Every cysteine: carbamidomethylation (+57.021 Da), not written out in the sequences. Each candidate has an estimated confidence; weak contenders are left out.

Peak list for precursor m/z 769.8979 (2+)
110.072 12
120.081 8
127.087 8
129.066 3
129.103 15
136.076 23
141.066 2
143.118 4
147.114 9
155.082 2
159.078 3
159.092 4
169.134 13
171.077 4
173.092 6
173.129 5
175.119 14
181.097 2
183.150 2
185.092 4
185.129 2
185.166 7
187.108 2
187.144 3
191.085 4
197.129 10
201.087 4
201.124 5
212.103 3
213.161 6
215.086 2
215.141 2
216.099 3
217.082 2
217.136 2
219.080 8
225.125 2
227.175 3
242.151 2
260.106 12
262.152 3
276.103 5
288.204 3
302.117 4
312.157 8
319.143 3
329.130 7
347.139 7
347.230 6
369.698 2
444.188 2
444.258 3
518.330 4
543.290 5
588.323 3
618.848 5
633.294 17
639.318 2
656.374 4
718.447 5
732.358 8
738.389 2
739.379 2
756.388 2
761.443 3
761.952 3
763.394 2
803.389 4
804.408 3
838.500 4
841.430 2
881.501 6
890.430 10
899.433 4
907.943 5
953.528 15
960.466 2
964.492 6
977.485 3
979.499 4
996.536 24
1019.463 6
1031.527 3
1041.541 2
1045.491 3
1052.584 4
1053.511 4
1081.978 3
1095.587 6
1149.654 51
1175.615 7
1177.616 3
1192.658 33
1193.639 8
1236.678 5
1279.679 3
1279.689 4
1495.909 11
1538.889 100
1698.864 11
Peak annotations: 147.114: y1, 347.230: y3, 518.330: y4, 718.447: y6, 881.501: y7, 996.536: y8, 1192.658: y10, 1279.689: y11, 129.066: b2, 260.106: b3, 347.139: b4, 444.188: b5, 129.103: y1-H2O, 588.323: y10-NH3^2, 329.130: b4-H2O, 319.143: a4, 276.103: GMS internal, 312.157: PVD internal, 136.076: imm(Y)
ID: AGMSPVDYTVK(+43.01)SLK (confidence 0.90)
Modified residues: carbamylation on K11; Formula: C67H111N17O22S; Precursor error: +0.1 ppm; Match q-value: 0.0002; Neutral mass: 1537.781 Da; Order not shown by the fragments: A1-G2, T9-V10, S12-L13

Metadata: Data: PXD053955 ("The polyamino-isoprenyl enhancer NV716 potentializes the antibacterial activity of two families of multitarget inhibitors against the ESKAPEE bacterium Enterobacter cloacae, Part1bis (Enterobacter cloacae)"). Origin (species): Enterobacter cloacae. Experimental condition: strain: ATCC 23355; material: cell lysate; extract: streptavidin enrichment of click-labelled proteins. The proteins had been digested by trypsin. The mass spectrometer used for acquisition was Q Exactive Plus. Fragments with a clear isotope pattern were recalculated as singly charged ions.